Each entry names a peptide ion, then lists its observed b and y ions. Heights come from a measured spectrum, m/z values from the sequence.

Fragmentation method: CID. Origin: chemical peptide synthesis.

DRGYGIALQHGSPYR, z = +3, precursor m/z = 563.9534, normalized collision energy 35
165.08 1 b3^2
175.12 5 y1
218.12 1 y3^2
272.14 3 b2
275.12 1 b5^2
290.15 1 y5^2
329.16 1 b3
331.67 1 b6^2
338.18 2 y2
358.68 56 y6^2
367.19 5 b7^2
422.71 4 y7^2
423.73 6 b8^2
435.24 19 y3
479.25 9 y8^2
492.22 3 b4
514.77 10 y9^2
522.27 21 y4
549.24 13 b5
556.29 12 b10^2
571.31 4 y10^2
579.29 100 y5
584.80 9 b11^2
599.82 5 y11^2
628.31 19 b12^2
662.33 19 b6
676.84 2 b13^2
681.35 3 y12^2
709.86 8 y13^2
716.35 86 y6
733.36 61 b7
758.37 15 b14^2
844.41 17 y7
846.45 33 b8
957.49 4 y8
974.51 45 b9
1028.53 1 y9
1111.56 1 b10
1141.61 1 y10
1168.59 1 b11
1255.62 1 b12
1352.67 1 b13

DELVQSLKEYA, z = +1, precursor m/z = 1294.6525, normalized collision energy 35
358.16 1 b3
382.16 1 y3
457.23 5 b4
510.26 12 y4
585.29 3 b5
623.34 6 y5
672.32 6 b6
710.37 10 y6
785.40 13 b7
838.43 5 y7
913.50 4 b8
937.50 5 y8
1042.54 100 b9
1050.58 9 y9
1179.63 17 y10
1205.60 85 b10

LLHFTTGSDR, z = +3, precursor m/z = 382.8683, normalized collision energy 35
175.12 7 y1
189.09 4 y3^2
217.60 14 y4^2
227.18 6 b2
256.15 1 b4^2
268.13 23 y5^2
290.15 11 y2
306.68 14 b5^2
318.65 1 y6^2
357.20 24 b6^2
364.23 7 b3
377.18 21 y3
392.19 1 y7^2
434.20 100 y4
460.71 18 y8^2
486.74 4 b9^2
511.30 3 b4
517.26 36 y9^2
535.25 27 y5
612.35 15 b5
636.29 1 y6
713.40 7 b6
770.42 1 b7
783.36 1 y7
857.45 1 b8

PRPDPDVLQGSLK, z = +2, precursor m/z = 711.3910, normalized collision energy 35
254.16 11 b2
260.20 2 y2
323.20 1 y6^2
339.66 1 b6^2
347.23 1 y3
351.21 1 b3
372.73 1 y7^2
404.25 6 y4
445.74 1 b8^2
466.24 100 b4
509.77 2 b9^2
532.31 3 y5
536.29 1 y10^2
538.28 2 b10^2
563.29 1 b5
581.80 3 b11^2
584.81 1 y11^2
638.34 2 b12^2
645.39 6 y6
662.86 2 y12^2
678.32 21 b6
744.46 19 y7
777.39 8 b7
859.49 1 y8
890.47 8 b8
956.54 97 y9
1018.53 9 b9
1071.57 1 y10
1075.55 3 b10
1162.59 3 b11
1168.62 19 y11
1275.67 8 b12

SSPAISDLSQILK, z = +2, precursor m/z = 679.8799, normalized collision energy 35
260.20 1 y2
272.12 1 b3
343.16 3 b4
351.23 1 y6^2
373.28 2 y3
452.26 1 y8^2
456.25 6 b5
501.34 4 y4
508.80 1 y9^2
543.28 2 b6
544.32 1 y10^2
588.37 5 y5
592.85 100 y11^2
636.36 1 y12^2
658.30 2 b7
701.46 2 y6
771.39 3 b8
816.48 5 y7
858.42 2 b9
903.51 24 y8
986.48 2 b10
1016.60 5 y9
1087.64 1 y10
1099.56 3 b11
1184.69 2 y11
1212.65 5 b12

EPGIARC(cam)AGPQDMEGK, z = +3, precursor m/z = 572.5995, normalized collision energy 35
167.09 1 y3^2
204.13 2 y2
227.10 1 b2
284.12 1 b3
290.13 1 y5^2
333.18 2 y3
354.16 1 y6^2
397.21 1 b4
402.68 22 y7^2
428.21 1 b8^2
431.19 22 y8^2
456.72 1 b9^2
464.22 2 y4
466.71 1 y9^2
468.25 1 b5
505.25 1 b10^2
546.73 2 y10^2
579.24 4 y5
624.78 28 y11^2
626.79 1 b12^2
660.30 100 y12^2
692.31 1 b13^2
707.30 2 y6
716.84 1 y13^2
745.35 13 y14^2
756.83 1 b14^2
784.38 1 b7
785.34 2 b15^2
793.87 1 y15^2
804.36 14 y7
855.41 1 b8
861.38 14 y8
912.44 1 b9
932.41 2 y9
1009.49 1 b10
1092.44 1 y10

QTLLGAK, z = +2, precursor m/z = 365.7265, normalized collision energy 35
147.11 9 y1
218.15 10 y2
230.11 3 b2
251.17 4 y5^2
275.17 100 y3
301.70 1 y6^2
343.20 3 b3
388.26 17 y4
456.28 2 b4
501.34 11 y5
513.30 1 b5
584.34 3 b6
602.39 1 y6